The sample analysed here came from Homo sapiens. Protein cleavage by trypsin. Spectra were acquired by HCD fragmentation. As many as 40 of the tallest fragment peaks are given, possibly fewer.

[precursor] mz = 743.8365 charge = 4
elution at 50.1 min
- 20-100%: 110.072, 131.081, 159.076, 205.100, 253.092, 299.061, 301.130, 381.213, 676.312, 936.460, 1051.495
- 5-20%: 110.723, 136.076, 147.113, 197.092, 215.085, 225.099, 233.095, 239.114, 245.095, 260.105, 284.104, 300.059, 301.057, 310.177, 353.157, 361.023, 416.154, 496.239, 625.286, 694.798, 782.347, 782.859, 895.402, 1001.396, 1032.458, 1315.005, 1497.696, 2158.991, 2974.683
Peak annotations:
ion	m/z
y_1	147.113
y_2	310.177
y_3	381.213
y_4	496.239
y_5	625.286
y_8	936.460
y_9	1051.495
y_11++	676.312
y_13++	782.347
b_2	159.076
a_2	131.081
int. MT-CO	205.100
int. MT-H2O	215.085
int. SH	225.099
int. MT	233.095
int. HD	253.092
int. MQ	260.105
int. YH	301.130
int. SHQ	353.157
int. DYH	416.154
Imm-H	110.072
Imm-Y	136.076
Best candidate: SAMTMQFISHQFPDYHDPTIEDAYK [90%]
Modified residues: none | Formula: C133H190N32O42S2 | Precursor error: +0.4 ppm | Share of listed intensity explained: 75% | Bond coverage: 10 of 24 | Protein: GTP-binding protein Rit2 (RIT2, Q99578) | Residues: 34-58 | Observed mass: 2971.317 Da